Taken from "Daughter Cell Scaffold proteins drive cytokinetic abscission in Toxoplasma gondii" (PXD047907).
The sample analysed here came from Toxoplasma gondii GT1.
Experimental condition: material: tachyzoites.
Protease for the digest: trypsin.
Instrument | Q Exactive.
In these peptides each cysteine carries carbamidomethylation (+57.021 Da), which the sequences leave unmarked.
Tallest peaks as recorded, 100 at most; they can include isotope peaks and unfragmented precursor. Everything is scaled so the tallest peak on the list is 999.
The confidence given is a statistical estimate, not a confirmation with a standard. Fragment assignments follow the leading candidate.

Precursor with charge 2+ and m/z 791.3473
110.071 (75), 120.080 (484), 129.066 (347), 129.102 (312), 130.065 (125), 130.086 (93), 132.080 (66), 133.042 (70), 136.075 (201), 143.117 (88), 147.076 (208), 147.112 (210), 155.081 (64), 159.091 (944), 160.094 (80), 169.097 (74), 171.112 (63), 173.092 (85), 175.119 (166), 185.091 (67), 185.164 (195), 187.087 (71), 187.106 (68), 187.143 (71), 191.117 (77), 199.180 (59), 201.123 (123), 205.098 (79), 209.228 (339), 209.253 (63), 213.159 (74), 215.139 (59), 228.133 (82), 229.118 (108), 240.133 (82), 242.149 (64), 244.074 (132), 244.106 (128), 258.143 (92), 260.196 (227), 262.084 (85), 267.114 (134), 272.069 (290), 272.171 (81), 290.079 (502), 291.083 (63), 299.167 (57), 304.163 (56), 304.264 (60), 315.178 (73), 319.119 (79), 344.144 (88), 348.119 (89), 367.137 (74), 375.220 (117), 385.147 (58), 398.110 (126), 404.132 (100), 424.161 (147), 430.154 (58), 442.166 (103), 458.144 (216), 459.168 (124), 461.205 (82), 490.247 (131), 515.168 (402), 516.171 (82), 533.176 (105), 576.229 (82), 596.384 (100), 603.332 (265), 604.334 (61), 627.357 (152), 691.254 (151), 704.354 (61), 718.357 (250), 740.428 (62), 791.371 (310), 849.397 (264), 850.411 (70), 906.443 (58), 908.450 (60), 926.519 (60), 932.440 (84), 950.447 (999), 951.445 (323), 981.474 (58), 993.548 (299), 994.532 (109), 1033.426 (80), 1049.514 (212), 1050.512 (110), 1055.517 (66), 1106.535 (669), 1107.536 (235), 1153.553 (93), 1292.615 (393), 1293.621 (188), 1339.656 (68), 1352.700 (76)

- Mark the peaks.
  y1 = 147.112, y2 = 260.196, y3 = 375.220, y4 = 490.247, y5 = 603.332, y6 = 718.357, y7 = 849.397, y8 = 950.447, y9 = 1049.514, y10 = 1106.535, y11 = 1292.615, b2 = 290.079, b4 = 533.176, y1-H2O = 129.102, y1-NH3 = 130.086, y8-H2O = 932.440, b2-H2O = 272.069, b3-H2O = 458.144, b4-H2O = 515.168, a2 = 262.084, internal VT = 201.123, internal DL = 229.118, internal GVT-H2O = 240.133, internal WG = 244.106, internal GVT = 258.143, internal DLD = 344.144, internal TMD = 348.119, internal DLDD = 459.168, internal TMDL = 461.205, immonium C(cam) = 133.042, immonium W = 159.091, immonium W M+1 = 160.094, b2 M+1 = 291.083, b4-H2O M+1 = 516.171, y5 M+1 = 604.334, y8 M+1 = 951.445, y9 M+1 = 1050.512, y10 M+1 = 1107.536, y11 M+1 = 1293.621

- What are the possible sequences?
  1. ECWGVTMDLDDIK	0.99

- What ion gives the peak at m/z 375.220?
  At m/z 375.220 the ion is y3, which denotes the last 3 residues (DIK), charge 1+.

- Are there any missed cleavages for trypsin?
  Zero.

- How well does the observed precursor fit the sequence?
  That is an error of -3.2 ppm, since the calculated m/z is 791.3498.